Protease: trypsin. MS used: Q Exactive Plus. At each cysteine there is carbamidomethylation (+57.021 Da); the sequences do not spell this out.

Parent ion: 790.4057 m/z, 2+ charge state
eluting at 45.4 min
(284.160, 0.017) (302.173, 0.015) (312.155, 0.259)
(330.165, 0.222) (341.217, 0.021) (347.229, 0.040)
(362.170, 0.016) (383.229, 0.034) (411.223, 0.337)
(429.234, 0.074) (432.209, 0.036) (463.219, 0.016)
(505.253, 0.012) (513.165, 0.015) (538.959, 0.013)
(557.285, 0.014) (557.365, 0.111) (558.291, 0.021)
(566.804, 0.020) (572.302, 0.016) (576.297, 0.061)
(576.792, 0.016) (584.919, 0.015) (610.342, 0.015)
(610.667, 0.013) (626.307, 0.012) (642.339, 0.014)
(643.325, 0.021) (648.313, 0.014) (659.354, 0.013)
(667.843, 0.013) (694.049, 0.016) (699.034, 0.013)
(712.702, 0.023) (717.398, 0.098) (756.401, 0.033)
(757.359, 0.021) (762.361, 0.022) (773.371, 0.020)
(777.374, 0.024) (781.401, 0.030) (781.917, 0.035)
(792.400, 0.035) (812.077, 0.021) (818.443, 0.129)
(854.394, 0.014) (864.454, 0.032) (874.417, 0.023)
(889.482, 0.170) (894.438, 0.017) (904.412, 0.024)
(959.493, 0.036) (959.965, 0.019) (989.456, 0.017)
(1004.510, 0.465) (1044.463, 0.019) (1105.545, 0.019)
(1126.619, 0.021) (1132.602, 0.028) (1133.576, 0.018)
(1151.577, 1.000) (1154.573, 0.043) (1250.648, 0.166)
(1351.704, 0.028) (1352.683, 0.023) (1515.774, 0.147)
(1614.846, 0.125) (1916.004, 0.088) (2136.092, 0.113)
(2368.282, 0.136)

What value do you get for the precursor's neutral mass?
That works out to 1578.797 Da: (m/z − 1.00728) × 2.

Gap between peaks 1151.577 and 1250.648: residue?
Peak-to-peak difference 99.071; matches valine (V), residue mass 99.068.

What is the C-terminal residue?
It is lysine (K).

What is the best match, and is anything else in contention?
DLTVFDATCPLVTK, probability 0.99

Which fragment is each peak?
1151.577 -> y10; 1004.510 -> y9; 411.223 -> b4-H2O; 312.155 -> b3-H2O; 330.165 -> b3; 889.482 -> y8; 1250.648 -> y11; 818.443 -> y7; 557.365 -> y5; 717.398 -> y6; 429.234 -> b4; 576.297 -> b5; 347.229 -> y3; 781.401 -> precursor-H2O++; 1351.704 -> y12; 762.361 -> b7; 558.291 -> b5-H2O; 362.170 -> internal VFD; 463.219 -> internal TVFD; 302.173 -> a3

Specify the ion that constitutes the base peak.
m/z 1151.577 represents y10, namely the last 10 residues (FDATCPLVTK), charge 1+.

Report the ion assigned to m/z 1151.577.
Peak m/z 1151.577 -> y10: the last 10 residues (FDATCPLVTK), charge 1+.

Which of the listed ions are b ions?
b3, b4, b5 and b7.